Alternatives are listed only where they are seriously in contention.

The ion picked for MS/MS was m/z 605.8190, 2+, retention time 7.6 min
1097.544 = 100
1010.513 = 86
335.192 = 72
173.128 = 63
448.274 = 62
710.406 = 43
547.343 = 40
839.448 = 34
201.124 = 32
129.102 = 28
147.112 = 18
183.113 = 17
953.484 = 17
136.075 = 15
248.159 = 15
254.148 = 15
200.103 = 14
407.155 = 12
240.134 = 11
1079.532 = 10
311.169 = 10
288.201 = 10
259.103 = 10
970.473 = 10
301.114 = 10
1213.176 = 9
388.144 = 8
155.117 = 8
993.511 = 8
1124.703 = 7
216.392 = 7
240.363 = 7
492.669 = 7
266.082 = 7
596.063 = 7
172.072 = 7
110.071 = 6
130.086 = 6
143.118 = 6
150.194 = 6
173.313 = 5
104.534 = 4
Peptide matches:
1. LSGNEYVLSTK, secure
Share of listed intensity explained: 82%
Observed mass: 1209.623 Da
Stretches of unproven order: none
Peak assignments:
| m/z | ion |
|---|---|
| 129.102 | y1-H2O |
| 130.086 | y1-NH3 |
| 136.075 | imm. Y |
| 147.112 | y1 |
| 172.072 | internal-GN |
| 173.128 | a2 |
| 183.113 | b2-H2O |
| 201.124 | b2 |
| 240.134 | b3-H2O |
| 248.159 | y2 |
| 259.103 | internal-SGN |
| 301.114 | internal-GNE |
| 335.192 | y3 |
| 388.144 | internal-SGNE |
| 407.155 | internal-NEY |
| 448.274 | y4 |
| 547.343 | y5 |
| 710.406 | y6 |
| 839.448 | y7 |
| 953.484 | y8 |
| 1010.513 | y9 |
| 1079.532 | y10-H2O |
| 1097.544 | y10 |

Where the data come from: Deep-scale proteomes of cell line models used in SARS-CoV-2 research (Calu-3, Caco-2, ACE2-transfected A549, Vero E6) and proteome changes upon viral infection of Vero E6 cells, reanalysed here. Enzyme: trypsin. For these measurements the instrument was Orbitrap Fusion Lumos.